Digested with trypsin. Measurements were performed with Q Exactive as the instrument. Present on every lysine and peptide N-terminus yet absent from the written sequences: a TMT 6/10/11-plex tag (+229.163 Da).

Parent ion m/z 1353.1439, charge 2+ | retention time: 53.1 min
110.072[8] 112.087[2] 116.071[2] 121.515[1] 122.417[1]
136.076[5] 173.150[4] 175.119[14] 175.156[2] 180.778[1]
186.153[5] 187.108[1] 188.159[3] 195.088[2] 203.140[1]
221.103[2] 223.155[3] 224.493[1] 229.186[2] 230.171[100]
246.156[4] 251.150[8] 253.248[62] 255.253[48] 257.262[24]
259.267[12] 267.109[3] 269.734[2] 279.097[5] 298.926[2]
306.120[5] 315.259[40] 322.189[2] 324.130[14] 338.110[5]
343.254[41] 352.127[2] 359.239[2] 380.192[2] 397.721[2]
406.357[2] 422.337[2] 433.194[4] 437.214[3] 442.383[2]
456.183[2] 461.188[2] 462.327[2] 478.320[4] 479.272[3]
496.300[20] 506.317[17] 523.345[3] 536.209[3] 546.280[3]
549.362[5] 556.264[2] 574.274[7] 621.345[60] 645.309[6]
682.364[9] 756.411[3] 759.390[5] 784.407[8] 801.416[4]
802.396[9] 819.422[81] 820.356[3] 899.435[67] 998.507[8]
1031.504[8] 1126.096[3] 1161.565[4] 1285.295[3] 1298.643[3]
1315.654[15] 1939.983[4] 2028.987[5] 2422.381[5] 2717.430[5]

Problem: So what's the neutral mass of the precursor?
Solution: Using (m/z − 1.00728) × 2, the mass is 2704.273 Da.

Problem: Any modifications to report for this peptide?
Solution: No, none.

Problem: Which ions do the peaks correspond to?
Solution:
- y(1) +R, 175.12
- y(2) +A, 246.16
- y(3) +L, 359.24
- y(4) +H, 496.30
- y(6) +GE, 682.36
- y(7) +H, 819.42
- y(9) +PD, 1031.50
- y(12) +LGN, 1315.65
- b(1) +I, 343.25
- b(2) +Y, 506.32
- b(3) +D, 621.35
- b(4) +Y, 784.41
- b(5) +D, 899.44
- b(6) +V, 998.51
- b(7) +Y, 1161.57
- y(4)-17, 479.27
- y(7)-18, 801.42
- y(7)-17, 802.40
- a(1), 315.26
- a(2), 478.32
- a(4), 756.41
- internal HG, 195.09
- internal HL-28, 223.16
- internal HL, 251.15
- internal EH, 267.11
- internal YD, 279.10
- internal HGE-18, 306.12
- internal HLA, 322.19
- internal HGE, 324.13
- internal EHL, 380.19
- internal GEHL, 437.21
- internal HGEH, 461.19
- internal PDHGE, 536.21
- imm. H, 110.07
- imm. R-17, 112.09
- imm. Y, 136.08
- tag ion, 230.17

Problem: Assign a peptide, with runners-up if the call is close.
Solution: IYDYDVYNDLGNPDHGEHLAR
ID confidence: 0.99